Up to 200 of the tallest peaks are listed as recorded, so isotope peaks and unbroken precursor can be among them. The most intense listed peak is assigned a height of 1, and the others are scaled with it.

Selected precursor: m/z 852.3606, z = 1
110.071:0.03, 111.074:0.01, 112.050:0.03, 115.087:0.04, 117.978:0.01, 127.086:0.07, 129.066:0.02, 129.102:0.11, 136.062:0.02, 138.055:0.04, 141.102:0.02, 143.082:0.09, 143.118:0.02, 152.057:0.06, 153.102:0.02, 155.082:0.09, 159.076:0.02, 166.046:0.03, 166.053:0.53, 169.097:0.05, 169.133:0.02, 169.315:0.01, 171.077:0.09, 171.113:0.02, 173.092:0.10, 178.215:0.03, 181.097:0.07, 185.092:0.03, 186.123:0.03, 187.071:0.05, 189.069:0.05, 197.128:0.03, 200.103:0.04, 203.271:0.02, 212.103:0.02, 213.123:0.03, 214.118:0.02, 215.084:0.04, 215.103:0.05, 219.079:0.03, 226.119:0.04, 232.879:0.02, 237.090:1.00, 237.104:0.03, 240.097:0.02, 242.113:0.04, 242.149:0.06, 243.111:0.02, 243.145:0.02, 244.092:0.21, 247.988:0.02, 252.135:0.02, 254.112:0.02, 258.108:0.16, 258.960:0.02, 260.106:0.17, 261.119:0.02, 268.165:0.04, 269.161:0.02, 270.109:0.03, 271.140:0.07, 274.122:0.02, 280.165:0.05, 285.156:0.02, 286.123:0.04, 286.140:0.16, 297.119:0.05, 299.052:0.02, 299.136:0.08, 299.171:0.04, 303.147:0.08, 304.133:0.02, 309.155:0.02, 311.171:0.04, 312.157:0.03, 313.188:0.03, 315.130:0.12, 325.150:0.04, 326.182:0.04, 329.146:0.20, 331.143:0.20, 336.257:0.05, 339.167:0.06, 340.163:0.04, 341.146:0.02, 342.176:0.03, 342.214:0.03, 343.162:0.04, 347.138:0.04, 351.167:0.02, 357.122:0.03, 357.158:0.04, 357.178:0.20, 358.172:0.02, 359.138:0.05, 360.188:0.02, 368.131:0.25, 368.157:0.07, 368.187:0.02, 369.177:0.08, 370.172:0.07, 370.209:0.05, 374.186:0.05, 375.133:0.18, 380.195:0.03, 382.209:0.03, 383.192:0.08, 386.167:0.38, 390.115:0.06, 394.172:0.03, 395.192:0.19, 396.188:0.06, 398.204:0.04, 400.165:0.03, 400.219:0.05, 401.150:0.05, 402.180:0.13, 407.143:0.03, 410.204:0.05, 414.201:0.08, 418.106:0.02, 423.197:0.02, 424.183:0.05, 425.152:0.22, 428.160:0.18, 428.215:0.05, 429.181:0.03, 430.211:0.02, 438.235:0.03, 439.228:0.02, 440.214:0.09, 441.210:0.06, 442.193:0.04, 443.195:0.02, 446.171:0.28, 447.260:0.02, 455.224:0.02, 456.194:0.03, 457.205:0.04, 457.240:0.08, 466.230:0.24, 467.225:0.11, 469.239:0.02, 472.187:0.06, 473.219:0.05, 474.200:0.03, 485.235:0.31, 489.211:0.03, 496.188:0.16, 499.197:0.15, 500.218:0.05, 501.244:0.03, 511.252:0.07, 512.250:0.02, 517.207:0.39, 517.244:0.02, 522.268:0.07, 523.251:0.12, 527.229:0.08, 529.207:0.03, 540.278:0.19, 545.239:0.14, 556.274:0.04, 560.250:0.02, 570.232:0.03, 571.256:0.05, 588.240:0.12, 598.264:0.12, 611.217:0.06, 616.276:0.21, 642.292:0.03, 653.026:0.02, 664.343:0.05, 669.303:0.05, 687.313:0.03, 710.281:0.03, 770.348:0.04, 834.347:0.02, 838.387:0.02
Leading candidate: AAVDAGMAM[Oxidation] - secure, 99%
Mods: oxidation on M9
Chemical formula: C33H57N9O13S2
Share of listed intensity explained: 38%
Bonds covered: 7 of 8
Species: Homo sapiens
Residues whose order the peaks leave open: none
Matched peaks:
  166.053 y1+
  237.090 y2+
  368.131 y3+
  425.152 y4+
  496.188 y5+
  611.217 y6+
  710.281 y7+
  143.082 b2+
  242.149 b3+
  357.178 b4+
  428.215 b5+
  485.235 b6+
  616.276 b7+
  687.313 b8+
  173.092 y2-CH4SO+
  219.079 y2-H2O+
  304.133 y3-CH4SO+
  407.143 y4-H2O+
  339.167 b4-H2O+
  410.204 b5-H2O+
  467.225 b6-H2O+
  598.264 b7-H2O+
  669.303 b8-H2O+
  115.087 a2+
  400.219 a5+
  457.240 a6+
  834.347 p-H2O+
  244.092 internal DAG
  260.106 internal AGM
  286.140 internal AVD
  331.143 internal AGMA
  343.162 internal VDAG
  375.133 internal DAGM

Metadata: The sample derives from Homo sapiens. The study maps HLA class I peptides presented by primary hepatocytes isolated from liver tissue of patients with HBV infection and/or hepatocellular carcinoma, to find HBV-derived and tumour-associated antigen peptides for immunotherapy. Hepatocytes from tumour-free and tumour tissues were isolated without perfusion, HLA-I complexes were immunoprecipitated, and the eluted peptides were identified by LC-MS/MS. Experimental condition: extract: HLA-I bound peptides (immunoprecipitation). No protease was added before measurement. How were the spectra acquired? On Orbitrap Fusion Lumos, using HCD.